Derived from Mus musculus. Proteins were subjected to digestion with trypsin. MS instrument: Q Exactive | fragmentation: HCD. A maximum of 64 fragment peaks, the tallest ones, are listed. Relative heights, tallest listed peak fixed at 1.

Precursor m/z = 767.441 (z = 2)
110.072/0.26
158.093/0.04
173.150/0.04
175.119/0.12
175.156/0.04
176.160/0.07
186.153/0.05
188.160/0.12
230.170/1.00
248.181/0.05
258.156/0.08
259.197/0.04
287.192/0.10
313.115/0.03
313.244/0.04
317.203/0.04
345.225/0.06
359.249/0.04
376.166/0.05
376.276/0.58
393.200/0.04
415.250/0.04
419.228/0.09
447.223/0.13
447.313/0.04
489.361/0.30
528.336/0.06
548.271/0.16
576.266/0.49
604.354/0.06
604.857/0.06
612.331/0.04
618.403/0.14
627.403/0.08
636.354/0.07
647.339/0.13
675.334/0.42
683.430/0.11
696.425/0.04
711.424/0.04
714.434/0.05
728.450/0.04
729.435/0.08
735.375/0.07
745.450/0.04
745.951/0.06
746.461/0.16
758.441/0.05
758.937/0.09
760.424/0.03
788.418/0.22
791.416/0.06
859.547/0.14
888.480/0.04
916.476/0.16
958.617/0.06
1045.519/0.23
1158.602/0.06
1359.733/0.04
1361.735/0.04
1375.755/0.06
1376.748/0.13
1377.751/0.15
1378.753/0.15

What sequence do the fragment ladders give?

The precursor's neutral mass is 1532.867 Da, given m/z 767.441 and charge 2+.

y-ion ladder, read starting at the C-terminus, from H2O plus a proton (19.018):
y1 376.276: +357.258 = K(+229.16)
y2 489.361: +113.085 = L/I
y3 618.403: +129.042 = E
y4 746.461: +128.058 = Q
y5 859.547: +113.086 = L/I
y6 958.617: +99.070 = V
Subtract the last y ion from the whole peptide (MH+): 575.26 = a gap (could be C(+57.02) + W, after taking off the terminal +229.16, in either order)

b ladder, read from the N-terminal end, beginning with a proton (1.007):
b1 287.192: +286.185 = G with the terminal +229.16
b2 447.223: +160.031 = C(+57.02)
b3 576.266: +129.043 = E
b4 675.334: +99.068 = V
b5 788.418: +113.084 = L/I
b6 916.476: +128.058 = Q
b7 1045.519: +129.043 = E
b8 1158.602: +113.083 = L/I
MH+ - H2O - last b ion: 357.26 = K(+229.16)

The spectrum matches [TMT6plex]-GC[Carbamidomethyl]EVIQEIK[TMT6plex], whose calculated mass is 1532.864 Da. The mass differences alone cannot distinguish L from I.

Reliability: 99%
Identified fragments:
mz,ion
376.276,y1
489.361,y2
618.403,y3
746.461,y4
859.547,y5
958.617,y6
287.192,b1
447.223,b2
576.266,b3
675.334,b4
788.418,b5
916.476,b6
1045.519,b7
1158.602,b8
359.249,y1-NH3
728.450,y4-H2O
729.435,y4-NH3
259.197,a1
419.228,a2
548.271,a3
647.339,a4
760.424,a5
888.480,a6
758.441,precursor-H2O++
230.170,whole tag